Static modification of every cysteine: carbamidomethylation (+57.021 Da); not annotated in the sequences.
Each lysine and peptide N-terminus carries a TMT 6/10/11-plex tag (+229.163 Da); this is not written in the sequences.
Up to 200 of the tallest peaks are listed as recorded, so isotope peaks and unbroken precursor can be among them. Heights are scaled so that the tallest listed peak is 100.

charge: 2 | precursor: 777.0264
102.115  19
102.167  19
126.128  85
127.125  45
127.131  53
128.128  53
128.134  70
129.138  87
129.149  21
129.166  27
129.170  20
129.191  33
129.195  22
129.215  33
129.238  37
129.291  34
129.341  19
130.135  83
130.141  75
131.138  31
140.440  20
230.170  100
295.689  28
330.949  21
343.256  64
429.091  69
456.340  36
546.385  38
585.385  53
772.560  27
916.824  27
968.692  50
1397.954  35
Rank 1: LLEPVLLLGK
How sure: near certain
PTMs: only the fixed ones; Chemical formula: C69[13C]8H135N13[15N]2O17; Mass error: +0.8 ppm; Explained intensity: 66%
Peak identities:
- reporter ion, 126.128
- reporter ion, 127.125
- reporter ion, 127.131
- reporter ion, 128.128
- reporter ion, 128.134
- reporter ion, 129.138
- reporter ion, 130.135
- reporter ion, 130.141
- reporter ion, 131.138
- intact tag, 230.170
- b1+, 343.256
- b2+, 456.340
- y3+, 546.385
- b3+, 585.385
- y5+, 772.560
- y7+, 968.692

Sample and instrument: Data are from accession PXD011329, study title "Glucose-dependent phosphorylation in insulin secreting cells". Sample organism: Rattus norvegicus. Experimental condition: strain: INS-1E; material: cell lysate; medium: Krebs-Ringer bicarbonate HEPES buffer; multiplexed conditions: high glucose 16.7 mM and low glucose 2.5 mM at 5, 30 and 60 min. The protein sample was treated with trypsin for digestion. Acquisition instrument: LTQ Orbitrap Elite.